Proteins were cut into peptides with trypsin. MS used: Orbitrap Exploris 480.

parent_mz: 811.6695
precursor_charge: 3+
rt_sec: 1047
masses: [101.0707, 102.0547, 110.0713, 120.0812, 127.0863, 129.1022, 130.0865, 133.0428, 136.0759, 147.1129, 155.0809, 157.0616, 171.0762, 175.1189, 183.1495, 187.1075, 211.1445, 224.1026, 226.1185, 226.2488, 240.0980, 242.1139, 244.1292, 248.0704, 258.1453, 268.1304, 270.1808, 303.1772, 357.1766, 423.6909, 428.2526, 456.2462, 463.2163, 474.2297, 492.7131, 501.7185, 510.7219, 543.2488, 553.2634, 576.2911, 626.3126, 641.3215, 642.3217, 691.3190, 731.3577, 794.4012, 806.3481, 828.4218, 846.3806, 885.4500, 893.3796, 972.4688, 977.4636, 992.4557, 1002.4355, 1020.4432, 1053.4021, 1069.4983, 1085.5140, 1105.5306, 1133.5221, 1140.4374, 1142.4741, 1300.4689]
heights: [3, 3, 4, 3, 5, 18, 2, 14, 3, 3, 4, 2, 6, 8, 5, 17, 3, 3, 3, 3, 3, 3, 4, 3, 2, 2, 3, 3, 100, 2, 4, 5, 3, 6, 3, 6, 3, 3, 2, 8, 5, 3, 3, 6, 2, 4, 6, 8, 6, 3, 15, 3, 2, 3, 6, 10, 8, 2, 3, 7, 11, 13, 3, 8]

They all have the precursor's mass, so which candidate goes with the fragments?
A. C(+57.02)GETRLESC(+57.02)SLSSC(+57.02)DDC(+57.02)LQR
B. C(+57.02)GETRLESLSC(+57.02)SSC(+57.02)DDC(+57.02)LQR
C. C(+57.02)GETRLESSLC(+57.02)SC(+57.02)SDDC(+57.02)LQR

Choice C (C(+57.02)GETRLESSLC(+57.02)SC(+57.02)SDDC(+57.02)LQR). Matched fragment ions of the b and y series: 9 for A, 11 for B and 14 for C.

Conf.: 0.99
Ion assignments: {"immonium Q": 101.0707, "immonium E": 102.0547, "a1": 133.0428, "y1": 175.1189, "y2": 303.1772, "b7²⁺": 423.6909, "b9-H2O²⁺": 501.7185, "b9²⁺": 510.7219, "y4": 576.2911, "y5": 691.3190, "y6": 806.3481, "b7": 846.3806, "y7": 893.3796, "b9-H2O": 1002.4355, "b9": 1020.4432, "y8": 1053.4021, "a10": 1105.5306, "b10": 1133.5221, "y9": 1140.4374, "y10": 1300.4689}